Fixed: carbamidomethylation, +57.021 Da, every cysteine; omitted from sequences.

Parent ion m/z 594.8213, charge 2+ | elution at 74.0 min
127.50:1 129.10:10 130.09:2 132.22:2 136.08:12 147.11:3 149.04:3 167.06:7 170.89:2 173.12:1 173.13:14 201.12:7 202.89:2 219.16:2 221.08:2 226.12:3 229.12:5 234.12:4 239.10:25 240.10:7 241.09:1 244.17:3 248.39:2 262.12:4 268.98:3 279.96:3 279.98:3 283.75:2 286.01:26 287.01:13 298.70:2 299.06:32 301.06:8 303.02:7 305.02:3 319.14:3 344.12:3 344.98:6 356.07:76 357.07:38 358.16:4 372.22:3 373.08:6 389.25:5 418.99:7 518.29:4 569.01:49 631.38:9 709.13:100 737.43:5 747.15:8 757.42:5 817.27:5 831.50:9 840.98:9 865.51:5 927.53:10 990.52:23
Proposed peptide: NFGIGQSIQPK
Confidence in the match: 0.90
Mods: none
Chemical formula: C53H85N15O16
Share of listed intensity explained: 7%
Ion assignments: 147.11 (y1 +K), 244.17 (y2 +P), 372.22 (y3 +Q), 757.42 (y7), 927.53 (y9 +GI), 262.12 (b2 +NF), 319.14 (b3 +G), 129.10 (y1-H2O), 130.09 (y1-NH3), 234.12 (a2)

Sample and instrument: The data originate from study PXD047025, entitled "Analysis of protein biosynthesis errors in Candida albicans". Material from Candida albicans was analysed. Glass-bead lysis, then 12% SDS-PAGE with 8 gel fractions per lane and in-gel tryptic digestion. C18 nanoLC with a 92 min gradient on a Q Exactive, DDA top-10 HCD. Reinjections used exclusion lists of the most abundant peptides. Recorded for this sample: strain: T0; genotype: wild type; material: cells; medium: YPD; time: exponential phase (OD 1.0-1.5). The peptides come from proteins digested with trypsin. The instrument used was Q Exactive.